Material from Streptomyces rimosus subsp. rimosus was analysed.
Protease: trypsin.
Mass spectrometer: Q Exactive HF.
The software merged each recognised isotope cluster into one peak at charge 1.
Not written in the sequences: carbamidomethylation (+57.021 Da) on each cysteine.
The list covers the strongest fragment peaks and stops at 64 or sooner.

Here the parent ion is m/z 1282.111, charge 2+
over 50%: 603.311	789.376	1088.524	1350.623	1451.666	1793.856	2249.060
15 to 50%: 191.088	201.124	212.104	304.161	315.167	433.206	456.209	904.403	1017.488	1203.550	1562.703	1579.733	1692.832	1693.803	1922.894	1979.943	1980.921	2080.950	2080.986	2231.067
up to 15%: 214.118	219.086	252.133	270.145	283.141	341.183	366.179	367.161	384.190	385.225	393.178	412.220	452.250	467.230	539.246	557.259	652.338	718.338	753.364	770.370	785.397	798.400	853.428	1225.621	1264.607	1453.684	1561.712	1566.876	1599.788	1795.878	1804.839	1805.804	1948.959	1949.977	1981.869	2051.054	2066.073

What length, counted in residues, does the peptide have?
Number of residues: 24.

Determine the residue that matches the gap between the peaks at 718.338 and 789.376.
Here the gap is 71.038, a match for alanine (A) with its residue mass of 71.037.

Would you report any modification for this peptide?
None.

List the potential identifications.
TVNPATGETLQTFDALDADGIEER, 0.99

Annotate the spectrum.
{"201.124": "b2", "212.104": "NP internal", "214.118": "VN internal", "252.133": "PAT-H2O internal", "270.145": "PAT internal", "283.141": "NPA internal", "304.161": "y2", "315.167": "b3", "384.190": "NPAT internal", "412.220": "b4", "433.206": "y3", "456.209": "PATGE internal", "557.259": "PATGET internal", "603.311": "y5", "718.338": "y6", "770.370": "b8", "789.376": "y7", "904.403": "y8", "1017.488": "y9", "1088.524": "y10", "1203.550": "y11", "1350.623": "y12", "1451.666": "y13", "1561.712": "y14-H2O", "1562.703": "y14-NH3", "1579.733": "y14", "1793.856": "y16", "1922.894": "y17", "2231.067": "y21-H2O", "2249.060": "y21"}

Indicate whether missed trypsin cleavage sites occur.
None.

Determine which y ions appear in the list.
y2, y3, y5, y6, y7, y8, y9, y10, y11, y12, y13, y14, y16, y17 and y21.